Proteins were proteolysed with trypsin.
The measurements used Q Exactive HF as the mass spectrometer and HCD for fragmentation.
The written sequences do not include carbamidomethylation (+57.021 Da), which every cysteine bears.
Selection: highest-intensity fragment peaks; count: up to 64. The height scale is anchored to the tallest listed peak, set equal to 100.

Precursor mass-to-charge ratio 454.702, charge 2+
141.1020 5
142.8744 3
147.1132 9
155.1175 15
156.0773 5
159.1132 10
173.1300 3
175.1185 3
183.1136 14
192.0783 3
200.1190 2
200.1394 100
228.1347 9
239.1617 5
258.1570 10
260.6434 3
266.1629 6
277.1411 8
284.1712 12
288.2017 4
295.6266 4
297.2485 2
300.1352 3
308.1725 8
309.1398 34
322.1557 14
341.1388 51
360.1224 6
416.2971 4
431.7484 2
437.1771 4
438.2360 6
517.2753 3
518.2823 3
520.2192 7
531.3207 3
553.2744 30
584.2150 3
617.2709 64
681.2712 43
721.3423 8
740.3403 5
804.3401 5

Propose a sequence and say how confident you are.
- NLPM[Oxidation]DM[Oxidation]R, 0.99

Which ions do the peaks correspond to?
m/z 175.1185: y1
m/z 322.1557: y2
m/z 437.1771: y3
m/z 584.2150: y4
m/z 681.2712: y5
m/z 341.1388: y5^2
m/z 228.1347: b2
m/z 258.1570: y2-CH4SO
m/z 520.2192: y4-CH4SO
m/z 617.2709: y5-CH4SO
m/z 309.1398: y5-CH4SO^2
m/z 200.1394: a2
m/z 360.1224: PM[Oxidation]D internal

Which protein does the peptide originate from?
Coagulation factor V (F5, O88783), residues 1721 to 1727.

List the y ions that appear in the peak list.
y1, y2, y3, y4 and y5.